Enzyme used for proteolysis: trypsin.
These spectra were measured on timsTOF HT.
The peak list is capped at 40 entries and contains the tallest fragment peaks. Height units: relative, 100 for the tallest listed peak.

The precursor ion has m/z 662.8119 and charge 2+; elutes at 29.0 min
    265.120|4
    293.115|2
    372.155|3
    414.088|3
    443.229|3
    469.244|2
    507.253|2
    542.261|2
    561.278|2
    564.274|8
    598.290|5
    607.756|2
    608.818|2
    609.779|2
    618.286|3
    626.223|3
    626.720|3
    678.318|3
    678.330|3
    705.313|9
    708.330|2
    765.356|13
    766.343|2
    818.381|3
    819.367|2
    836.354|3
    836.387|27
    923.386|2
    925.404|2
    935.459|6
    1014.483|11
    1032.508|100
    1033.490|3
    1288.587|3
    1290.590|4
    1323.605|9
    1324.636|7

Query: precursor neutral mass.
By the relation M = (m/z − 1.00728) × 2, M is 1323.609 Da.

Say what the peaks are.
a2 at 265.120 | b2 at 293.115 | b3-H2O at 372.155 | int(PVASN) at 469.244 | y5 at 507.253 | b5-H2O at 542.261 | y6 at 564.274 | y12++ at 598.290 | y7 at 678.318 | y8 at 765.356 | y9-NH3 at 819.367 | y9 at 836.387 | y10 at 935.459 | y11 at 1032.508

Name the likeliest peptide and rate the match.
1. EYPVASNGTSSGR [0.99]

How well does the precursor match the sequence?
Theoretical m/z = 662.8100, thus error = +2.8 ppm.